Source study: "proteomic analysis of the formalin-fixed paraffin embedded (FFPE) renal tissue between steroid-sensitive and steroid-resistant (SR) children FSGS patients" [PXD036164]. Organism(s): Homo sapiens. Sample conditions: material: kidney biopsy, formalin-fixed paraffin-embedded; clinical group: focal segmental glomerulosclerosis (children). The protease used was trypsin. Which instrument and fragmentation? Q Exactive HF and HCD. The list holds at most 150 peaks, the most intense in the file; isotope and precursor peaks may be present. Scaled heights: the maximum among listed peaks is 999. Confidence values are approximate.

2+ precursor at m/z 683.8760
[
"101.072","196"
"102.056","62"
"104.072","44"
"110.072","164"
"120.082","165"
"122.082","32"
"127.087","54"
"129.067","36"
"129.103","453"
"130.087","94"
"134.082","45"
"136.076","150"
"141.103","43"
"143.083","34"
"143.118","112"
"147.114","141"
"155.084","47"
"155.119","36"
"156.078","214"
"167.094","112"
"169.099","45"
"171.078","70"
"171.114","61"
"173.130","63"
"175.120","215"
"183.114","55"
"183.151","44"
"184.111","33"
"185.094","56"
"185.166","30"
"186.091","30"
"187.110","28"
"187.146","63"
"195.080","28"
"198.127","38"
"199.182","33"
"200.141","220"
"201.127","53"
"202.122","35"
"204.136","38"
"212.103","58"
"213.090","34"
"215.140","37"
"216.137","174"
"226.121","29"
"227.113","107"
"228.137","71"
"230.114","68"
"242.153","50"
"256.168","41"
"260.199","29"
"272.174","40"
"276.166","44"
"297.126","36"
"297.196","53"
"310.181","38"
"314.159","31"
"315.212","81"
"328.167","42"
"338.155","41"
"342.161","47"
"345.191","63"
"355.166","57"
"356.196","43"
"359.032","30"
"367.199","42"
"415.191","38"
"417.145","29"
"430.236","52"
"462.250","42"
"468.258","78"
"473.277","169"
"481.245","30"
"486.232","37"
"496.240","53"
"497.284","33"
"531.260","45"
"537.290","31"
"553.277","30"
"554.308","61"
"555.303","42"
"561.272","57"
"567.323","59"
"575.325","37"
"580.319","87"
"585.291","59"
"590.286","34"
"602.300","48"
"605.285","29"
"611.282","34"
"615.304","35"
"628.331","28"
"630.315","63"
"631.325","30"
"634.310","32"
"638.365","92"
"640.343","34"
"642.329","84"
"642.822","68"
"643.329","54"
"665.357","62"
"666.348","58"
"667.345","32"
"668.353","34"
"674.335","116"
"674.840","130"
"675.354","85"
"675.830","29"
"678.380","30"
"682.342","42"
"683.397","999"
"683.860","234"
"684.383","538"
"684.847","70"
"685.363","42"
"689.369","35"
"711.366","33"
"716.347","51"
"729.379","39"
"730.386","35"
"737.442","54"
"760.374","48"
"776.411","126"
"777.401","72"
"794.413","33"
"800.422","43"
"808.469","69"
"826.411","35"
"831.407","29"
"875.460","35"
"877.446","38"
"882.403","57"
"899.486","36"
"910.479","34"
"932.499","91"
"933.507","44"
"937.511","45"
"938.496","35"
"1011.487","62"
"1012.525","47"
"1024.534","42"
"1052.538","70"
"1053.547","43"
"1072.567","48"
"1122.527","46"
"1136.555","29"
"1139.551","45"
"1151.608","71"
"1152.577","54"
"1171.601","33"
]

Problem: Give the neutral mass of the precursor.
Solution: Mass (neutral) 1365.737 Da, computed as (m/z − 1.00728) × 2.

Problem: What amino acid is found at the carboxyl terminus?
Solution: Histidine, H.

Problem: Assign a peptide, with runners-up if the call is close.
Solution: SKVDEAVAVLQAH
Certainty: 99%

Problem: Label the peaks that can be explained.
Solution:
156.078,y1
227.113,y2
355.166,y3
468.258,y4
567.323,y5
638.365,y6
737.442,y7
808.469,y8
937.511,y9
1052.538,y10
1151.608,y11
216.137,b2
430.236,b4
630.315,b6
729.379,b7
800.422,b8
899.486,b9
198.127,b2-H2O
297.196,b3-H2O
711.366,b7-H2O
675.354,precursor-NH3²⁺
242.153,int AVA
101.072,immonium Q
102.056,immonium E
110.072,immonium H
730.386,b7 M+1
1053.547,y10 M+1